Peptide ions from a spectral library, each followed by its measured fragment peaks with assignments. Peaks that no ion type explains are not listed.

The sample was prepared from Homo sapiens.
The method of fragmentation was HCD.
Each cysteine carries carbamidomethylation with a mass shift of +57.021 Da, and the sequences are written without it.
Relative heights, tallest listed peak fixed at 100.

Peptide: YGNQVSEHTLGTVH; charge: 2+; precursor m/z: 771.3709
110.071 (20%) = Imm-H | 136.076 (27%) = Imm-Y
156.077 (100%) = y1 | 193.097 (3%) = a2
201.124 (3%) = int TV | 221.092 (9%) = b2
237.135 (3%) = y2-H2O | 239.114 (3%) = int HT
243.109 (10%) = int NQ | 255.145 (15%) = y2
300.130 (7%) = int GNQ | 335.135 (21%) = b3
356.194 (3%) = y3 | 395.204 (3%) = y4-H2O
413.214 (17%) = y4 | 446.166 (5%) = b4-NH3
455.188 (6%) = int SEHT | 463.193 (16%) = b4
500.214 (4%) = b9-NH3++ | 526.298 (13%) = y5
534.269 (4%) = a5 | 545.233 (3%) = b5-NH3
562.263 (5%) = b5 | 595.795 (3%) = y11-NH3++
609.334 (7%) = y6-H2O | 627.346 (9%) = y6
764.404 (13%) = y7 | 893.448 (4%) = y8
915.395 (4%) = b8 | 962.469 (5%) = y9-H2O
980.480 (22%) = y9 | 1016.446 (4%) = b9
1061.529 (3%) = y10-H2O | 1079.548 (11%) = y10
1129.522 (4%) = b10 | 1269.590 (6%) = b12-H2O
1287.586 (3%) = b12 | 1368.647 (4%) = b13-H2O
Confidence in the match: near certain

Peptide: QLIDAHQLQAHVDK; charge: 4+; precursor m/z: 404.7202
110.072 (100%) = Imm-H | 129.103 (22%) = y1-H2O
130.087 (27%) = y1-NH3 | 147.113 (30%) = y1
181.109 (12%) = y3++ | 209.104 (40%) = int AH
214.156 (24%) = a2 | 224.140 (28%) = b2-H2O
225.124 (12%) = b2-NH3 | 229.119 (14%) = int ID
237.135 (11%) = int HV | 242.150 (11%) = b2
249.638 (18%) = y4++ | 262.140 (35%) = y2
266.126 (10%) = int HQ | 308.173 (11%) = int AHV
324.131 (22%) = int DAH | 330.678 (12%) = b6-H2O++
337.162 (16%) = int AHQ | 352.162 (10%) = int HVD
359.194 (51%) = y9+++ | 361.208 (40%) = y3
382.873 (48%) = y10+++ | 394.707 (25%) = b7-H2O++
400.217 (44%) = precursor-H2O++++ | 400.469 (39%) = precursor-H2O++++ 13C
421.215 (67%) = y11+++ | 450.245 (9%) = int AHQL
452.190 (17%) = int DAHQ | 452.251 (61%) = b12+++
458.910 (22%) = y12+++ | 460.753 (20%) = y8-H2O++
461.247 (28%) = y8-NH3++ | 470.262 (9%) = b4
498.269 (25%) = y4 | 515.279 (16%) = b9-H2O++
523.287 (25%) = b5-H2O | 538.287 (36%) = y9++
569.306 (35%) = y5 | 573.807 (16%) = y10++
622.809 (12%) = y11-NH3++ | 631.319 (46%) = y11++
660.345 (10%) = b6-H2O | 680.343 (12%) = y6-NH3
697.366 (16%) = y6 | 810.447 (19%) = y7
938.508 (16%) = y8
Confidence in the match: near certain

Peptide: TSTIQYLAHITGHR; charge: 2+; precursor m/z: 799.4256
110.072 (9%) = Imm-H | 136.076 (19%) = Imm-Y
175.119 (30%) = y1 | 187.144 (5%) = int TI-CO
215.139 (6%) = int TI | 242.150 (6%) = int IQ
272.124 (55%) = b3-H2O | 290.136 (18%) = b3
369.198 (22%) = y3 | 385.208 (17%) = b4-H2O
470.250 (26%) = y4 | 513.261 (7%) = b5-H2O
531.278 (6%) = b5 | 534.294 (8%) = y9++
583.337 (25%) = y5 | 589.310 (5%) = y10-H2O++
654.867 (8%) = y11++ | 676.333 (7%) = b6-H2O
705.388 (9%) = y12++ | 720.389 (61%) = y6
748.897 (6%) = y13++ | 790.413 (8%) = precursor-H2O++
790.918 (17%) = precursor-NH3++ | 791.425 (100%) = y7
904.512 (68%) = y8 | 1067.575 (88%) = y9
1128.600 (5%) = b10 | 1178.586 (6%) = y10-NH3
1195.631 (68%) = y10 | 1308.703 (6%) = y11
1309.709 (6%) = y11 13C
Confidence in the match: near certain

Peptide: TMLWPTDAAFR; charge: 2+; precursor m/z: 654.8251
120.081 (6%) = Imm-F | 158.092 (1%) = y1-NH3
159.092 (19%) = Imm-W | 171.113 (2%) = int PT-CO
175.119 (6%) = y1 | 199.108 (1%) = int PT
205.101 (31%) = a2 | 233.095 (47%) = b2
272.176 (7%) = int LW-CO | 300.170 (5%) = int LW
305.161 (2%) = y2-NH3 | 314.135 (3%) = int PTD
328.168 (2%) = b3-H2O | 346.180 (14%) = b3
385.171 (3%) = int PTDA | 389.198 (5%) = y7++
393.226 (1%) = y3 | 456.209 (3%) = int PTDAA
464.262 (20%) = y4 | 482.240 (1%) = y8++
532.258 (4%) = b4 | 579.288 (4%) = y5
603.278 (2%) = int PTDAAF | 680.336 (7%) = y6
759.380 (3%) = y7-H2O | 760.360 (4%) = y7-NH3
777.389 (100%) = y7 | 946.443 (2%) = y8-NH3
963.468 (20%) = y8 | 1076.553 (14%) = y9
Confidence in the match: near certain